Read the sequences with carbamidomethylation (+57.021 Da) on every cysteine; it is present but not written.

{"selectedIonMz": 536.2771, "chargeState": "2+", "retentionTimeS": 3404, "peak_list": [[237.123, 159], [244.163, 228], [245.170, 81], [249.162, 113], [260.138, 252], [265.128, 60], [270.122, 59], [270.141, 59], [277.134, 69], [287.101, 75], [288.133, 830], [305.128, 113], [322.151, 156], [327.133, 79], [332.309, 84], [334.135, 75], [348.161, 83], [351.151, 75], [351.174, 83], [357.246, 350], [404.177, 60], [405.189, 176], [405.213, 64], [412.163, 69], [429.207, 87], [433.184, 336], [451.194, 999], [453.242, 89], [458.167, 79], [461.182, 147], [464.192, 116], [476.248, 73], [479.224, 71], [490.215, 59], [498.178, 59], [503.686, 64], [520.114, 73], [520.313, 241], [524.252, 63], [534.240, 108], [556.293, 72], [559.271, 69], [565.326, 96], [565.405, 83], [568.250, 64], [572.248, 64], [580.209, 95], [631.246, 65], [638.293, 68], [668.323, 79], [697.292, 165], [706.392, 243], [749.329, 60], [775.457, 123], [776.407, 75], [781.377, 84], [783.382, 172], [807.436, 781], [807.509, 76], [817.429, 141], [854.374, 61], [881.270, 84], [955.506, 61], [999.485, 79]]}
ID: TYTWYLPK
Confidence: firm
Precursor error: -3.8 ppm
Matched intensity: 41%
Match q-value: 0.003
Order not fixed by the main ion series: T1-Y2, P7-K8
Labelled peaks: y2 244.163; y3 357.246; y4 520.313; y5 706.392; y6 807.436; b3-18 348.161; b4-18 534.240; b5-18 697.292; a2 237.123; internal-YTW-18 433.184; internal-YTW 451.194

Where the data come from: Digestion: trypsin. Mass spectrometer: timsTOF Pro.